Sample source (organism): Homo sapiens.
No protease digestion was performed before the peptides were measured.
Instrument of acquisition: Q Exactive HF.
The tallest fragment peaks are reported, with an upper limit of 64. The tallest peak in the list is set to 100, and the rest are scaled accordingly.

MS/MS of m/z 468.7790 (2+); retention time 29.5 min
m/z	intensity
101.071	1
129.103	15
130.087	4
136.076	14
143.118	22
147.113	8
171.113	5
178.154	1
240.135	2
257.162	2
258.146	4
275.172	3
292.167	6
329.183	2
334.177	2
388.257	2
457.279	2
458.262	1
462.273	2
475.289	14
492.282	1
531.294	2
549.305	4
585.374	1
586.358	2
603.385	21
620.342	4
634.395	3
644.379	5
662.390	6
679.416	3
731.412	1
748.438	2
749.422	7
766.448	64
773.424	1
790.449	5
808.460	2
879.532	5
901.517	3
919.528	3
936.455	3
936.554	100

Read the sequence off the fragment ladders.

For the precursor at m/z 468.7790 in charge state 2+, the neutral mass is 935.543 Da.

The y-ion series, read from the C-terminus, with a start of 19.018 (water plus a proton):
y1 147.113: +128.095 = K
y2 275.172: +128.059 = Q
y3 388.257: +113.085 = L/I
y4 475.289: +87.032 = S
y5 603.385: +128.096 = K
y6 766.448: +163.063 = Y
y7 879.532: +113.084 = L/I
From: last y ion; to: whole peptide (MH+); difference: 57.02 = G

b ions: N-terminus first, starting mass one proton (1.007):
b2 171.113: +170.106 = a gap consistent with A + V, or G + L/I
b3 334.177: +163.064 = Y
b4 462.273: +128.096 = K
b5 549.305: +87.032 = S
b6 662.390: +113.085 = L/I
b7 790.449: +128.059 = Q
What is left from the last b ion to MH+ less water: 128.09 = K

The matched peptide is GLYKSIQK, calculated mass 935.544 Da. Caveat: nothing in these steps tells L from I.

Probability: 0.99
Fragment annotation: 936.55 = parent, 766.45 = y6, 143.12 = a2, 603.39 = y5, 129.10 = y1-18, 475.29 = y4, 136.08 = Y immonium, 147.11 = y1, 749.42 = y6-17, 662.39 = b6, 292.17 = YK internal, 879.53 = y7, 644.38 = b6-18, 171.11 = b2, 790.45 = b7, 258.15 = y2-17, 130.09 = y1-17, 549.31 = b5, 275.17 = y2, 634.40 = a6, 257.16 = y2-18, 586.36 = y5-17, 748.44 = y6-18, 531.29 = b5-18, 462.27 = b4, 334.18 = b3, 329.18 = SIQ internal, 388.26 = y3, 457.28 = y4-18, 585.37 = y5-18, 773.42 = b7-17, 492.28 = LYKS internal, 101.07 = Q immonium, 458.26 = y4-17